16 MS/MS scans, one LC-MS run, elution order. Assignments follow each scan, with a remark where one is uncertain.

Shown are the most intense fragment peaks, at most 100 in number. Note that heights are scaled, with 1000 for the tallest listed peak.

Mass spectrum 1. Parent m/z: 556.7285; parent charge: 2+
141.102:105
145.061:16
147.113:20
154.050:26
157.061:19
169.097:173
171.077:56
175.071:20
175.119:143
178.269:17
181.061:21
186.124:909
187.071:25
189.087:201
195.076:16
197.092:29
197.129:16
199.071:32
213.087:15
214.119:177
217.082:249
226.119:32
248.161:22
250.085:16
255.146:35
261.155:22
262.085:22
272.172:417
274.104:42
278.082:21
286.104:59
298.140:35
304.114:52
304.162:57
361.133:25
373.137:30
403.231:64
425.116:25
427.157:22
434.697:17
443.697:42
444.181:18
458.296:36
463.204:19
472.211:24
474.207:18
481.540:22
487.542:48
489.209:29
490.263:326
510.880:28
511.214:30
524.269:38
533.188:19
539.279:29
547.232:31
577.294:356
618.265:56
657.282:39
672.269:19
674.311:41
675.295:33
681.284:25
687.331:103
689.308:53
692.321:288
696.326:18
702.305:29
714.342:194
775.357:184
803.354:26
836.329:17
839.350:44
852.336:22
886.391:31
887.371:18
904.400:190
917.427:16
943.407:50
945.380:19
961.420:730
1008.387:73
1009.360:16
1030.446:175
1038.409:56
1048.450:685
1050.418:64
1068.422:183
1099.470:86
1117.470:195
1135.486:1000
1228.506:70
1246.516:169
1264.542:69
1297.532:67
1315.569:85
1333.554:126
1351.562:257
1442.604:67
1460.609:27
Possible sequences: none found
Observed mass: 1111.442 Da

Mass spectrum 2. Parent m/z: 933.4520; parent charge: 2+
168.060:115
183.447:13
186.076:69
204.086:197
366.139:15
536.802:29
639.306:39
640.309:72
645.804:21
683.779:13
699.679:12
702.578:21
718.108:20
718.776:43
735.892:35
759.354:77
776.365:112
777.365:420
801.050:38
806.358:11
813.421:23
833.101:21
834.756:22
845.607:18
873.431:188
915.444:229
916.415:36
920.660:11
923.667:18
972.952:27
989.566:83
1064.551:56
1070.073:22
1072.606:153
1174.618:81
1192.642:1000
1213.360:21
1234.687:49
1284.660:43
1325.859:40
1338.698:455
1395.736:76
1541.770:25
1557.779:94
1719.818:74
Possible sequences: unknown
Observed mass: 1864.889 Da

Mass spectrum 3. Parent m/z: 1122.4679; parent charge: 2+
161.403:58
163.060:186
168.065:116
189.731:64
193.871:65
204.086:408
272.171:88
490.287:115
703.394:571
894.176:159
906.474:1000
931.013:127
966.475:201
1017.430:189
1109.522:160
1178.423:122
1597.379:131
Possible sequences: no reliable match
Observed mass: 2242.921 Da

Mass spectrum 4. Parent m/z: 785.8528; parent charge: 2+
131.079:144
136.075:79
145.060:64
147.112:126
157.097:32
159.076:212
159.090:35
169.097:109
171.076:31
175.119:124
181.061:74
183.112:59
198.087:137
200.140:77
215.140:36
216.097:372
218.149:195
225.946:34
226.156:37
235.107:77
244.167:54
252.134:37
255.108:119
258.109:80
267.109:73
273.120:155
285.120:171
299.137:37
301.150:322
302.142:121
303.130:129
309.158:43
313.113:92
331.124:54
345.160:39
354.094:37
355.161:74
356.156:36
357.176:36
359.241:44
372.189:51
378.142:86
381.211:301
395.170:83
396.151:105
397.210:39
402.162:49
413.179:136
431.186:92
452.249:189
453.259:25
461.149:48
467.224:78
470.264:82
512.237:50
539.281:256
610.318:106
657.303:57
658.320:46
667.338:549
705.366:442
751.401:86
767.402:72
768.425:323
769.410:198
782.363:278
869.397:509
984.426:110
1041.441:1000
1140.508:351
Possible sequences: unidentified
Observed mass: 1569.691 Da

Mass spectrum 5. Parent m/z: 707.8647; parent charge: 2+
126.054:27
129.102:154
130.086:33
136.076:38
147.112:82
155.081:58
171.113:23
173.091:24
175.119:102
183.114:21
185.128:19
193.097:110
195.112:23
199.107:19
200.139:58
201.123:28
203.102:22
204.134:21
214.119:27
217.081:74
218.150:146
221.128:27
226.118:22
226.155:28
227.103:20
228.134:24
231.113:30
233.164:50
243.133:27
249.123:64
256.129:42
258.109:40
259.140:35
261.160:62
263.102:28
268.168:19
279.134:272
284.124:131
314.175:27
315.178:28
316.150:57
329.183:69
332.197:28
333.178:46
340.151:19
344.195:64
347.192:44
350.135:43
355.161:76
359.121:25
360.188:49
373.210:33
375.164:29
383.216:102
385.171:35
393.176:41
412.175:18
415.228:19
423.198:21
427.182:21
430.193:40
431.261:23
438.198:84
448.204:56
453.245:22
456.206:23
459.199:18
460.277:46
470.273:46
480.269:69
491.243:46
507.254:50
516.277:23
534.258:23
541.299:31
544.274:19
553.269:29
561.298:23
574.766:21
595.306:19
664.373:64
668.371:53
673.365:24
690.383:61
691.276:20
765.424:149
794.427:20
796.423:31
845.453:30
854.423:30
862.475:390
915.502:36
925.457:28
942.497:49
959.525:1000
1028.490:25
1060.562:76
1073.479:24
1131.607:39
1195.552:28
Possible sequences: unknown
Observed mass: 1413.715 Da

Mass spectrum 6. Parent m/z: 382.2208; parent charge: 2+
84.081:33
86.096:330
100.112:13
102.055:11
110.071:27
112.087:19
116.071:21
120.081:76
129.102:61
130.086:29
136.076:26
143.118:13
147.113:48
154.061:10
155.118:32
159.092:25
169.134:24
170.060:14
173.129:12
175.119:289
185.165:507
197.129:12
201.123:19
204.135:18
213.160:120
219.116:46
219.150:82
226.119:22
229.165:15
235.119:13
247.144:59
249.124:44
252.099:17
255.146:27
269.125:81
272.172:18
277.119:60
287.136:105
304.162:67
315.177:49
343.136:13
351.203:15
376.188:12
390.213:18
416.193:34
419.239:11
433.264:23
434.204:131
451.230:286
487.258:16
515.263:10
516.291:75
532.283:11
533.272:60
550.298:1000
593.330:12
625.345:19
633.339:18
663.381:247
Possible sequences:
- VALEGFK (0.35)
Observed mass: 762.427 Da
Interpreted peaks: 84.081 = K-17 immonium, 86.096 = L/I immonium, 102.055 = E immonium, 120.081 = F immonium, 129.102 = y1-18, 130.086 = y1-17, 143.118 = a2, 147.113 = y1, 351.203 = y3, 593.330 = y5

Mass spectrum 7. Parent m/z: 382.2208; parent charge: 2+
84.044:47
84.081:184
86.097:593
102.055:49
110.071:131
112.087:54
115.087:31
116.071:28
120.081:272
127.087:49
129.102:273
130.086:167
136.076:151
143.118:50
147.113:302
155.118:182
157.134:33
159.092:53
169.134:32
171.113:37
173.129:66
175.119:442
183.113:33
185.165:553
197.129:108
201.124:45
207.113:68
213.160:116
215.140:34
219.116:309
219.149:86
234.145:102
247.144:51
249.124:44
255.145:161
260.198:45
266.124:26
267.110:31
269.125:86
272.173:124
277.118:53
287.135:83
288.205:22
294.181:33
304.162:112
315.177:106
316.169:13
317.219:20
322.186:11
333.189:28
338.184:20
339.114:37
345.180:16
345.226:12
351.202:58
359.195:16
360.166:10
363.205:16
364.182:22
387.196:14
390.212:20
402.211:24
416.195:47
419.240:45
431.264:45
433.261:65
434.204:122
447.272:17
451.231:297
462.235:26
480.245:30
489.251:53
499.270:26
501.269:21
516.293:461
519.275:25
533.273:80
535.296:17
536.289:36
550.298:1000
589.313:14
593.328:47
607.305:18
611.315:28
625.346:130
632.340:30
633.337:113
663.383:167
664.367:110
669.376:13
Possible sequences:
- VALEGFK (0.95)
Mods: none; Chemical formula: C36H58N8O10; Mass error: -0.7 ppm; Observed mass: 762.427 Da; Stretches of unproven order: none
Interpreted peaks: 84.044 = E-18 immonium, 84.081 = K-17 immonium, 86.097 = L/I immonium, 102.055 = E immonium, 120.081 = F immonium, 129.102 = y1-18, 130.086 = y1-17, 143.118 = a2, 147.113 = y1, 171.113 = b2, 294.181 = y2, 351.202 = y3, 462.235 = y4-18, 480.245 = y4, 593.328 = y5, 664.367 = y6

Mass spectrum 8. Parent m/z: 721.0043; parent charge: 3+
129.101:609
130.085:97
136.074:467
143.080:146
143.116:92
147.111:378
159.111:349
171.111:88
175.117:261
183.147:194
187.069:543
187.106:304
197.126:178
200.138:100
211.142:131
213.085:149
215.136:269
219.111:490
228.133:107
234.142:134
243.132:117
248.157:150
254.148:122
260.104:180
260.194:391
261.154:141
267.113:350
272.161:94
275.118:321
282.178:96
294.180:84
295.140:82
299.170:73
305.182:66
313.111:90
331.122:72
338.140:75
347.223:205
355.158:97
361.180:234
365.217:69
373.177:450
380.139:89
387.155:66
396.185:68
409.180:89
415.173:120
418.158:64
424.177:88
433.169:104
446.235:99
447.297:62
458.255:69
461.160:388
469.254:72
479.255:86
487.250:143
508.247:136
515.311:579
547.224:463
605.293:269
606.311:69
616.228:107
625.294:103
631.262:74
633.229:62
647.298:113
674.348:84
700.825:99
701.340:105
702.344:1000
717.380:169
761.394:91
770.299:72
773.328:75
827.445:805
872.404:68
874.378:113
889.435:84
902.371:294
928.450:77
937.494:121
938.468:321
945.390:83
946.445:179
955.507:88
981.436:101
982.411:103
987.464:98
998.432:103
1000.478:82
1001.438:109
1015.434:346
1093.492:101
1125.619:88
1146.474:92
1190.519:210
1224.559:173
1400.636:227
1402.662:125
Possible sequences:
- AAETERDELQEEINSNANK (0.85)
Mods: none; Chemical formula: C86H141N27O38; Mass error: -0.9 ppm; Observed mass: 2159.991 Da; Stretches of unproven order: E3-T4, E5-D7, Q10-E11, E12-I13, N14-S15, N16-A17
Interpreted peaks: 129.101 = y1-18, 130.085 = y1-17, 143.080 = b2, 147.111 = y1, 261.154 = y2, 355.158 = b4-18, 373.177 = b4, 446.235 = y4, 508.247 = b9^2, 647.298 = y6, 773.328 = b7, 872.404 = y8-17, 874.378 = a8, 889.435 = y8, 902.371 = b8, 998.432 = b9-17, 1000.478 = y9-18, 1001.438 = y9-17

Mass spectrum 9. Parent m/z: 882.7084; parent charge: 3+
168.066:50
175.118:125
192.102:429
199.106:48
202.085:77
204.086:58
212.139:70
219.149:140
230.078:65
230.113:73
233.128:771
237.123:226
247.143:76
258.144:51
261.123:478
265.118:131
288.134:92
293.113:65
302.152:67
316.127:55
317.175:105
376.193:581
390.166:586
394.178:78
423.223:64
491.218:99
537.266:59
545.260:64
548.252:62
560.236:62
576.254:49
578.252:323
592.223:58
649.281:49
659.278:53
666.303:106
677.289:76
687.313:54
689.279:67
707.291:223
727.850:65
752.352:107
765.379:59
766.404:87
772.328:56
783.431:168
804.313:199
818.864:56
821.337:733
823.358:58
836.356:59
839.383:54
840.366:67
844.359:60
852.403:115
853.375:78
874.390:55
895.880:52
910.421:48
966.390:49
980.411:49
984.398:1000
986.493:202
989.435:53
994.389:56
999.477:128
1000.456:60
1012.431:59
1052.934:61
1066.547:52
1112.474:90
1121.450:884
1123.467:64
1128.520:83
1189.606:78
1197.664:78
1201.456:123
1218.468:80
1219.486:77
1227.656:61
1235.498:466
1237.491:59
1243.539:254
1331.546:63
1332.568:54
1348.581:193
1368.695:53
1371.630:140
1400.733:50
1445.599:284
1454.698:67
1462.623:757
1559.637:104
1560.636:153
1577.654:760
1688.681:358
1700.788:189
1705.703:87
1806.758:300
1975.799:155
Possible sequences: unassigned
Observed mass: 2645.103 Da

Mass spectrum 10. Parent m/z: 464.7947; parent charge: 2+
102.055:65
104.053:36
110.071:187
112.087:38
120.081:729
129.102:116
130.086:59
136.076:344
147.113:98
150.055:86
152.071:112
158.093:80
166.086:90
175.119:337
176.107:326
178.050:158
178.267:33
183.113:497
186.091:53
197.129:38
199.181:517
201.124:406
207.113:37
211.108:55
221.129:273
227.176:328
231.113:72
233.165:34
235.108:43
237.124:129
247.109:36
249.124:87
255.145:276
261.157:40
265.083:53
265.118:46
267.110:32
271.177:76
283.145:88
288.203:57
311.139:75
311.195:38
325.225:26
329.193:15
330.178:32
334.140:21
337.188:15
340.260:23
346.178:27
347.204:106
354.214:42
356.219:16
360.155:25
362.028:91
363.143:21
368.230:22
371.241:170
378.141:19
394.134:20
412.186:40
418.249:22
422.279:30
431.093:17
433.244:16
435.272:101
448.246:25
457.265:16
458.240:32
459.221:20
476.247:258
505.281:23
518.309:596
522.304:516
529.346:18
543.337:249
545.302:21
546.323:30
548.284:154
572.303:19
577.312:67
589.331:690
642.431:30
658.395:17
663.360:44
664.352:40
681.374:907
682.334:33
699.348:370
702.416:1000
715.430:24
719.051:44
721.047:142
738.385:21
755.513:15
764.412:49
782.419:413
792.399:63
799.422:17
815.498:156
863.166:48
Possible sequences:
- LLILETAR (0.95)
Mods: none; Chemical formula: C42H77N11O12; Mass error: -0.5 ppm; Observed mass: 927.575 Da; Stretches of unproven order: T6-A7
Interpreted peaks: 102.055 = E immonium, 112.087 = R-17 immonium, 158.093 = y1-17, 175.119 = y1, 199.181 = a2, 227.176 = b2, 329.193 = y3-18, 330.178 = y3-17, 340.260 = b3, 347.204 = y3, 356.219 = ILE internal, 457.265 = ILET internal, 458.240 = y4-18, 459.221 = y4-17, 476.247 = y4, 572.303 = y5-17, 589.331 = y5, 702.416 = y6, 815.498 = y7
Probable co-eluting peptide: FTYFVPR [z=2] - 249.124 = b2, 371.241 = y3, 412.186 = b3, 518.309 = y4, 681.374 = y5, 782.419 = y6

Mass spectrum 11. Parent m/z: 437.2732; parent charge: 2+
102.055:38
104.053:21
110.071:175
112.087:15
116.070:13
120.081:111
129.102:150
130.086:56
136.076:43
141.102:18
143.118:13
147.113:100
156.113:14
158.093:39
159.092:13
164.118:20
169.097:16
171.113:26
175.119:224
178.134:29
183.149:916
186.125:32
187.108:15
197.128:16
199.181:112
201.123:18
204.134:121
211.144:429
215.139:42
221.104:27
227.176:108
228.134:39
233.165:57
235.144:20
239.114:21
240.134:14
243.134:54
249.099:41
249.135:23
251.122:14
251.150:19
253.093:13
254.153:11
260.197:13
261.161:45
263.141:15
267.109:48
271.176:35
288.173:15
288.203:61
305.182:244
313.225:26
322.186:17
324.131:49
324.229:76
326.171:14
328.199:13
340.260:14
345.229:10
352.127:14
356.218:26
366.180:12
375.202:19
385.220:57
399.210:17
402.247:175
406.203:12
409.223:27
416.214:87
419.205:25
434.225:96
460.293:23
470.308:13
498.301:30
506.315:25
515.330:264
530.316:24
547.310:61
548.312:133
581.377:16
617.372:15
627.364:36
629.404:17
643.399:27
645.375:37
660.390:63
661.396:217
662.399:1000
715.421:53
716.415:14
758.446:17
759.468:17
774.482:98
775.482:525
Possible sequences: none found
Observed mass: 872.532 Da

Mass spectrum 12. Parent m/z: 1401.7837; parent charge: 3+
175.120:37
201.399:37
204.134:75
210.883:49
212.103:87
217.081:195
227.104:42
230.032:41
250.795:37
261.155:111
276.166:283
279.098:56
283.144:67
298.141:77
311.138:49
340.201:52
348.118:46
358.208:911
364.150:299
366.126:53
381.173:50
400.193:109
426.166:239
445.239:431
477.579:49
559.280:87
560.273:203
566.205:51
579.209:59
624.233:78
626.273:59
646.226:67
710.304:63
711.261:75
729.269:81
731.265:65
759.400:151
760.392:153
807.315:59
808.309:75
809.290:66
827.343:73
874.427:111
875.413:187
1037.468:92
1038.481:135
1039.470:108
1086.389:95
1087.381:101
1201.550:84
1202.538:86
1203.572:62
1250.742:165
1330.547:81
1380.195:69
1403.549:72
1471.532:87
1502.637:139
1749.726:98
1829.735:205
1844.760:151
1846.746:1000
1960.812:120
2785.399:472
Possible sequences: not identified
Observed mass: 4202.329 Da

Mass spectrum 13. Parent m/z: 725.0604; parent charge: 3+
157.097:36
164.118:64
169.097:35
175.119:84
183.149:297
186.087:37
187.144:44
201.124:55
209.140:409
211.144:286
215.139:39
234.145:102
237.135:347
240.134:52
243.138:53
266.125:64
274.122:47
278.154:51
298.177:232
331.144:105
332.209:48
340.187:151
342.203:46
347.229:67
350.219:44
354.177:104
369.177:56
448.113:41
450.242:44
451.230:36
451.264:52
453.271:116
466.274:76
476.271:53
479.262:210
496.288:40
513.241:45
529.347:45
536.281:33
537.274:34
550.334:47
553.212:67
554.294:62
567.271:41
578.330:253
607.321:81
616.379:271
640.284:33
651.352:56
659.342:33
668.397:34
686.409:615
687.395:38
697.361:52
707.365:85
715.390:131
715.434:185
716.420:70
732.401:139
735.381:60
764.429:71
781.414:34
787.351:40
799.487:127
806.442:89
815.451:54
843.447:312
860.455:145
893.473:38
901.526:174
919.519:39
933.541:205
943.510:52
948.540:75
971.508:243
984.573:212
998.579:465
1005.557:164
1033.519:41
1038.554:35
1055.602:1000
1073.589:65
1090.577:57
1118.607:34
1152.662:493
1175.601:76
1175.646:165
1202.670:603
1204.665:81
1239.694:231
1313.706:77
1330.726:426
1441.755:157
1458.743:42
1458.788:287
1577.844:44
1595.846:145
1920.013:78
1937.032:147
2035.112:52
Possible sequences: no confident match
Observed mass: 2172.159 Da

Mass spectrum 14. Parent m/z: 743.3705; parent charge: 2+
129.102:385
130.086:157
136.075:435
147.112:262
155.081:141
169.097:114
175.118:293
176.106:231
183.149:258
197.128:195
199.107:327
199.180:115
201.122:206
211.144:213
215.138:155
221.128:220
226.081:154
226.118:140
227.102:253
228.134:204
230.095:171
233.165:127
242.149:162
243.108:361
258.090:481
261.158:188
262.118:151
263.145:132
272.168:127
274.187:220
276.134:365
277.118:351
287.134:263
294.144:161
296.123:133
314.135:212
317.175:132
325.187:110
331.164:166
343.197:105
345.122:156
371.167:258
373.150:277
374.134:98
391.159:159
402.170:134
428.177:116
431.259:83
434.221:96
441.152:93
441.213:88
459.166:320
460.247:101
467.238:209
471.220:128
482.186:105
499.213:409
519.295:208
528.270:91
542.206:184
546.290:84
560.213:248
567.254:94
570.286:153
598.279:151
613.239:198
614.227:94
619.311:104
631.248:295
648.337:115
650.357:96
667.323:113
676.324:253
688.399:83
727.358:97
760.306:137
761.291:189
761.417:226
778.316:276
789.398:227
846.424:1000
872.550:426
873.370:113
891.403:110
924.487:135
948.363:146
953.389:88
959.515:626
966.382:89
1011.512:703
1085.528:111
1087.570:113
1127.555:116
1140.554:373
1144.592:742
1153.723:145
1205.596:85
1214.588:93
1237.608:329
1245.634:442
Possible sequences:
- FTPESYIEC(cam)VLK (0.95)
Mods: carbamidomethylation on C9; Chemical formula: C68H104N14O21S; Mass error: +2.9 ppm; Observed mass: 1484.726 Da; Stretches of unproven order: F1-T2, C9-L11
Interpreted peaks: 129.102 = y1-18, 130.086 = y1-17, 136.075 = Y immonium, 147.112 = y1, 221.128 = a2, 519.295 = y4, 619.311 = y10^2, 648.337 = y5, 761.417 = y6, 924.487 = y7, 1011.512 = y8, 1140.554 = y9, 1237.608 = y10
Probable co-eluting peptide: GALTGQLGLSEGEVR [z=2] - 175.118 = y1, 242.149 = b3, 274.187 = y2, 343.197 = b4, 460.247 = y4, 676.324 = y6, 846.424 = y8, 959.515 = y9, 1087.570 = y10, 1144.592 = y11, 1245.634 = y12

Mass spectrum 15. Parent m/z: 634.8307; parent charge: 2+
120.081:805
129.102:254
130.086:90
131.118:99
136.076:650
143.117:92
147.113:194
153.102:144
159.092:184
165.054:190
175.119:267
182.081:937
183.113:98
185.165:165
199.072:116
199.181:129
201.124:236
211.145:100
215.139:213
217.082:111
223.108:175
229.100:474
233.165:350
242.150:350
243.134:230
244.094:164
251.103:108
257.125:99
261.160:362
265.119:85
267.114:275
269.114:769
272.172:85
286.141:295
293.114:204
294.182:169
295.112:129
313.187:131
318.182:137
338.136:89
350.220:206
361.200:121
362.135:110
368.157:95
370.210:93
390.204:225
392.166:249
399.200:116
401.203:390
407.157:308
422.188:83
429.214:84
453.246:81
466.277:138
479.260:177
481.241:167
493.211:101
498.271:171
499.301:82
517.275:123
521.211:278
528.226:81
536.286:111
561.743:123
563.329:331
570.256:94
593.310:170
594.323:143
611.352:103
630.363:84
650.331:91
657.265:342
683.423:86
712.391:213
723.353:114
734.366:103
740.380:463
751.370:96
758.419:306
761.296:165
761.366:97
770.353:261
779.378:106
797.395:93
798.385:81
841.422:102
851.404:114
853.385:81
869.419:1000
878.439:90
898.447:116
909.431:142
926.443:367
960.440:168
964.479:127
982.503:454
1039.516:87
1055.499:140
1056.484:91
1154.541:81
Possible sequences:
- LQAQGIFLESY (0.95)
Mods: none; Chemical formula: C59H89N13O18; Mass error: +1.6 ppm; Observed mass: 1267.647 Da; Stretches of unproven order: L1-Q2, Q4-G5, L8-E9
Interpreted peaks: 120.081 = F immonium, 136.076 = Y immonium, 182.081 = y1, 242.150 = b2, 251.103 = y2-18, 257.125 = AQG internal, 269.114 = y2, 313.187 = b3, 318.182 = GIF internal, 370.210 = AQGI internal, 390.204 = FLE internal, 481.241 = b5-17, 498.271 = b5, 594.323 = b6-17, 611.352 = b6, 758.419 = b7

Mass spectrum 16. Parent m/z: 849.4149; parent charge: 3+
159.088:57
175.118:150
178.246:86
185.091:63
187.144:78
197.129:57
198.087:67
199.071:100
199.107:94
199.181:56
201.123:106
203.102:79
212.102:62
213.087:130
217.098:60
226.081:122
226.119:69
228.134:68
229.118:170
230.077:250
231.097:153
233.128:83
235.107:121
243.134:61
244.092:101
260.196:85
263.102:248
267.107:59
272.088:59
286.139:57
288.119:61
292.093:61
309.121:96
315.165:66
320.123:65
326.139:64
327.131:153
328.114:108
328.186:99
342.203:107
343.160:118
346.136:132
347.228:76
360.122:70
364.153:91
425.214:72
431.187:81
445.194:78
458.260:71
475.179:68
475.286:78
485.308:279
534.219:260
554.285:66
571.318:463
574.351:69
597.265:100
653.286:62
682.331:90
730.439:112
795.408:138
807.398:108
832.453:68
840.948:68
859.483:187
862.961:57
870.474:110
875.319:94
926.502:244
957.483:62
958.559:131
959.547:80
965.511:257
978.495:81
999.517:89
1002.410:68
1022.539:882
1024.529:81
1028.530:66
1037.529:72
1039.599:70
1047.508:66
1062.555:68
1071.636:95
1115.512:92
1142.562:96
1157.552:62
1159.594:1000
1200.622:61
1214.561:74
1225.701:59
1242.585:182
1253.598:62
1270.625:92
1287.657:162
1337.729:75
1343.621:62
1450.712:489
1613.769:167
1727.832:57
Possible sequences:
- FDTEVDLLYYQHGGILNYMVR (0.99)
Mods: none; Chemical formula: C117H172N28O34S; Mass error: -3.2 ppm; Observed mass: 2545.223 Da; Stretches of unproven order: F1-D2, E4-L8, G14-I15, N17-V20
Interpreted peaks: 175.118 = y1, 228.134 = GGI internal, 235.107 = a2, 263.102 = b2, 328.186 = VDL internal, 342.203 = DLL internal, 346.136 = b3-18, 364.153 = b3, 445.194 = DTEV internal, 475.179 = b4-18, 682.331 = y5, 795.408 = y6, 807.398 = y13^2, 965.511 = y8, 1022.539 = y9, 1142.562 = y19^2, 1159.594 = y10, 1270.625 = y11-17, 1287.657 = y11, 1450.712 = y12, 1613.769 = y13

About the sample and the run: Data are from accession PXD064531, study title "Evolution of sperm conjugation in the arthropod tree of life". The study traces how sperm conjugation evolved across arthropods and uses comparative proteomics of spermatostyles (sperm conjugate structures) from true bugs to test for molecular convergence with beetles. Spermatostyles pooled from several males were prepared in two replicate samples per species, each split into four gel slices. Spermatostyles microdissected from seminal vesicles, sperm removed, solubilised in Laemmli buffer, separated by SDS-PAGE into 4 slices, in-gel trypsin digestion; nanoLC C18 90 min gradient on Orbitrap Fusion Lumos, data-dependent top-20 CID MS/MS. Sample conditions: organism: Cuerna striata; material: spermatostyles (pooled from several males); extract: SDS-PAGE gel slice, in-gel tryptic digest; fraction: gel slice 2. The protein sample was treated with trypsin for digestion. Acquisition instrument: Orbitrap Fusion Lumos.